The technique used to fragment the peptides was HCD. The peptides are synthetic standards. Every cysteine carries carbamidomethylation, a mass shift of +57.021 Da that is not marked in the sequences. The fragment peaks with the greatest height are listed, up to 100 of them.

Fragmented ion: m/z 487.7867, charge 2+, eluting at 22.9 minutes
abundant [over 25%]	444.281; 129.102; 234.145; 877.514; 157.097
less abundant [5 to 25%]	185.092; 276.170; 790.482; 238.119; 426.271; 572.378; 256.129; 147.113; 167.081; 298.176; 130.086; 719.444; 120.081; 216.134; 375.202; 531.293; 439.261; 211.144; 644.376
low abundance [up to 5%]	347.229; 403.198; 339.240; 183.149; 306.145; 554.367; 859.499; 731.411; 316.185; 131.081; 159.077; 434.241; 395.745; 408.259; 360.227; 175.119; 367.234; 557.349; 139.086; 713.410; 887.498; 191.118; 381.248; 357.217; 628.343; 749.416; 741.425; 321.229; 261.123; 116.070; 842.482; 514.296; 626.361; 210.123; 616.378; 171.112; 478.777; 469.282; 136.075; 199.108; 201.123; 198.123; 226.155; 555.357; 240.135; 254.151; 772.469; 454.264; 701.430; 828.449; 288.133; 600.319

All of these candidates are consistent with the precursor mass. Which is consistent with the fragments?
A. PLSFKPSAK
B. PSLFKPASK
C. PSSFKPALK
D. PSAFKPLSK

Candidate D.

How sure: 99%
Peak annotations:
| m/z | ion |
|---|---|
| 147.113 | y1 |
| 234.145 | y2 |
| 347.229 | y3 |
| 444.281 | y4 |
| 572.378 | y5 |
| 719.444 | y6 |
| 360.227 | y6++ |
| 790.482 | y7 |
| 395.745 | y7++ |
| 877.514 | y8 |
| 439.261 | y8++ |
| 185.092 | b2 |
| 256.129 | b3 |
| 403.198 | b4 |
| 531.293 | b5 |
| 628.343 | b6 |
| 741.425 | b7 |
| 129.102 | y1-H2O |
| 130.086 | y1-NH3 |
| 216.134 | y2-H2O |
| 426.271 | y4-H2O |
| 554.367 | y5-H2O |
| 701.430 | y6-H2O |
| 772.469 | y7-H2O |
| 859.499 | y8-H2O |
| 167.081 | b2-H2O |
| 238.119 | b3-H2O |
| 157.097 | a2 |
| 375.202 | a4 |
| 478.777 | parent-H2O++ |
| 131.081 | int(SA-CO) |
| 159.077 | int(SA) |
| 183.149 | int(PL-CO) |
| 201.123 | int(LS) |
| 211.144 | int(PL) |
| 226.155 | int(KP) |
| 276.170 | int(FK) |
| 288.133 | int(SAF-H2O) |
| 298.176 | int(PLS) |
| 306.145 | int(SAF) |
| 339.240 | int(KPL) |
| 434.241 | int(SAFK) |
| 120.081 | immonium F |